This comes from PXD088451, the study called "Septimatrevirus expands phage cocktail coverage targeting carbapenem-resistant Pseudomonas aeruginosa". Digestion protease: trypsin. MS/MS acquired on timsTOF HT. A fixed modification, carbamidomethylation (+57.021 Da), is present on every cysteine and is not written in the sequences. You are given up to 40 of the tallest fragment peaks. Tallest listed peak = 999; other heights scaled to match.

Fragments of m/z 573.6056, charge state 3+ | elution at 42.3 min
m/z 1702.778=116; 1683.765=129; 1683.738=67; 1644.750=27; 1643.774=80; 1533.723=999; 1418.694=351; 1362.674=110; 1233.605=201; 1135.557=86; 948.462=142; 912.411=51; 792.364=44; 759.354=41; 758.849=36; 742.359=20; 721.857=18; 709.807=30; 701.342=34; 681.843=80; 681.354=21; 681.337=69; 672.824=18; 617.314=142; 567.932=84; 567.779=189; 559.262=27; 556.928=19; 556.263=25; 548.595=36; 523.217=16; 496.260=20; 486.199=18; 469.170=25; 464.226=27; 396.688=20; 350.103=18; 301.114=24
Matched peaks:
301.114: b3
396.688: y6^2
464.226: b8^2
469.170: b5-17
486.199: b5
496.260: internal RPQN
559.262: y8-17^2
567.779: y8^2
567.932: precursor-17^3
617.314: y9^2
672.824: y10-17^2
681.337: y10^2
681.843: y10^2 iso1
701.342: y11-17^2
758.849: y12-17^2
759.354: y12-17^2 iso1
792.364: y6
948.462: y7
1233.605: y9
1418.694: y11
1533.723: y12
1643.774: y13-18
1644.750: y13-17
ID: GQDGQVWRPQNYDR
Match confidence: 0.99
Formula: C73H107N25O24 | Calculated monoisotopic mass: 1717.7921 Da | Precursor mass error: +1.7 ppm | Explained intensity: 78% | Observed mass: 1717.795 Da